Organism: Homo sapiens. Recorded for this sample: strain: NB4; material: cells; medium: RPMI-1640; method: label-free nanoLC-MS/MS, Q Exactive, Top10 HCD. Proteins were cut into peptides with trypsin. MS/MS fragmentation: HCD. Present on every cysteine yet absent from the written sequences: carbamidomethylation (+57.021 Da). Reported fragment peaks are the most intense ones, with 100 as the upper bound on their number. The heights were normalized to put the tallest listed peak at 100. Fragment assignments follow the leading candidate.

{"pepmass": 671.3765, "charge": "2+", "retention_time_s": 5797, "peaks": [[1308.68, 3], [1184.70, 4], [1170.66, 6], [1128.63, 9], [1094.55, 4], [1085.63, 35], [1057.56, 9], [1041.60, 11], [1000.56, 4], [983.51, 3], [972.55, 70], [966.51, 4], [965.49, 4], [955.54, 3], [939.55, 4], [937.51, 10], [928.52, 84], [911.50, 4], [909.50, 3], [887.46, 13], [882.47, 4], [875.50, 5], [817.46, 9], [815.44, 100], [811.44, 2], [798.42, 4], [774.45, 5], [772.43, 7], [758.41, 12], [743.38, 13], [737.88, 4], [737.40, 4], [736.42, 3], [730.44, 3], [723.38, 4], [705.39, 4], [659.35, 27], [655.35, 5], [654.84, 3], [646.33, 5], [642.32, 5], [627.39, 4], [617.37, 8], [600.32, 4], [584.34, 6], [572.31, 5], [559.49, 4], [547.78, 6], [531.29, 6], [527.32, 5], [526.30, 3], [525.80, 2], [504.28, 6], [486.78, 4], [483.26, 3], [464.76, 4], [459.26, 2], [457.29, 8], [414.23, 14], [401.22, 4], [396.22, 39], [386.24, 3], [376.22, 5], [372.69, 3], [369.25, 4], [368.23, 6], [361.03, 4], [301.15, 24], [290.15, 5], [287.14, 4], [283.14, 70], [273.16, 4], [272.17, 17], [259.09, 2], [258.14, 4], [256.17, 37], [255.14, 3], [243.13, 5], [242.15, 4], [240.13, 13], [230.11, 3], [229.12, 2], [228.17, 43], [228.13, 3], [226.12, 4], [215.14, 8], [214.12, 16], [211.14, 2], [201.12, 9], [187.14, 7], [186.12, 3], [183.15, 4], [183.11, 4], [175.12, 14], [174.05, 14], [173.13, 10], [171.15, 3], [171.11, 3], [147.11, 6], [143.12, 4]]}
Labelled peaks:
143.12,internal-IG-CO
171.11,internal-IG
173.13,internal-LS-CO
175.12,y1
183.11,internal-LS-H2O
186.12,a2
201.12,internal-LS
214.12,b2
228.13,internal-VQ
229.12,internal-ID
242.15,internal-QI
273.16,a3
283.14,b3-H2O
290.15,y2
301.15,b3
396.22,b4-H2O
414.23,b4
464.76,y8^2
527.32,b5
531.29,y4
584.34,b6
642.32,y5-NH3
659.35,y5
758.41,y6
815.44,y7
911.50,y8-NH3
928.52,y8
1041.60,y9
1128.63,y10
Call: (carb)-GLSIIGVQQIDR
Match probability: 0.99
Formula: C57H100N18O19
Theoretical neutral mass: 1340.7412 Da
Intensity explained: 48%
Backbone bonds with an ion: 9 of 11
Source protein: Threonylcarbamoyladenosine tRNA methylthiotransferase (CDKAL1, Q5VV42)
Taxon: Homo sapiens
Neutral mass: 1340.738 Da